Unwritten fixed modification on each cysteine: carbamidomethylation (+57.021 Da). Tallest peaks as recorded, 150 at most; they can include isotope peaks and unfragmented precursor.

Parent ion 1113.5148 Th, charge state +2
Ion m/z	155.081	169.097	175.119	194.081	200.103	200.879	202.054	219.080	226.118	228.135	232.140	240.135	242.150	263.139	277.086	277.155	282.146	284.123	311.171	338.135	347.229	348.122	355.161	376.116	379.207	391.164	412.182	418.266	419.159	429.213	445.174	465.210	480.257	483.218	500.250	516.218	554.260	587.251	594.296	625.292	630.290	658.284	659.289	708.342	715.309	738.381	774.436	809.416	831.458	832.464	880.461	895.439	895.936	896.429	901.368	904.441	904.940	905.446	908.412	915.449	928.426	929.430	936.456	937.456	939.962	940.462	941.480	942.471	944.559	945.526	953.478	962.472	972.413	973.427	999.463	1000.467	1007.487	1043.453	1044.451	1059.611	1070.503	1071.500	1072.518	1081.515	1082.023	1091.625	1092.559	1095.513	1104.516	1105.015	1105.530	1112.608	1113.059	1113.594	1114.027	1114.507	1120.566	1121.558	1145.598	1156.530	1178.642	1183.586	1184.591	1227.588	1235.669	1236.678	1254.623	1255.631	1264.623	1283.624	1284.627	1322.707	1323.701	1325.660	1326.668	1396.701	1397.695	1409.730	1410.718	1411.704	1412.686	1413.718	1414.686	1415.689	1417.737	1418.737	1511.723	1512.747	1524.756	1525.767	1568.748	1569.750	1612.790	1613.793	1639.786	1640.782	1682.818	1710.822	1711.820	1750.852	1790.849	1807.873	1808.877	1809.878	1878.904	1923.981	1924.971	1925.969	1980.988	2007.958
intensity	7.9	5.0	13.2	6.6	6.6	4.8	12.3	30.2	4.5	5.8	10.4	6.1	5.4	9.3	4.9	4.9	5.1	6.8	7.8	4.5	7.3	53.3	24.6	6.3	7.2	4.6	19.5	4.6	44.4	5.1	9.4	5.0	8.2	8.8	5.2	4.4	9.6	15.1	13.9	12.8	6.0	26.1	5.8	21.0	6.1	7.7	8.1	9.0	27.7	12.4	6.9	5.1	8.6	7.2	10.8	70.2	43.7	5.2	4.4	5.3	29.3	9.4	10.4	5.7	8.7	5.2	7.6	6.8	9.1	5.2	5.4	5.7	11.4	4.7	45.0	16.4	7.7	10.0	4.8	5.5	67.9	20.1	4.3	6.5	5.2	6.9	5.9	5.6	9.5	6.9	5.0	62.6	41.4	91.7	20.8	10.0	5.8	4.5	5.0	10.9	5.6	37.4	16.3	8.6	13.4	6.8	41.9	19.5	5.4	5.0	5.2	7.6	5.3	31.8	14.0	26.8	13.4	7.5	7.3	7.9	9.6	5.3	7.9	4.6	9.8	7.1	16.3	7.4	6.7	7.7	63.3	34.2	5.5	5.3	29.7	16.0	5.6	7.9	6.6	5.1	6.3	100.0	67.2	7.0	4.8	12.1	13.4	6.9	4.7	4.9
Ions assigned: no assignments
ID: not identified
Neutral mass: 2225.015 Da

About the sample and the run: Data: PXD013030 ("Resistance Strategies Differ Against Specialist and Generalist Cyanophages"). Sample details: organism: Synechococcus; treatment: cyanophage infection. The protease used was trypsin. The instrument in this experiment was Q Exactive; ions were fragmented by HCD.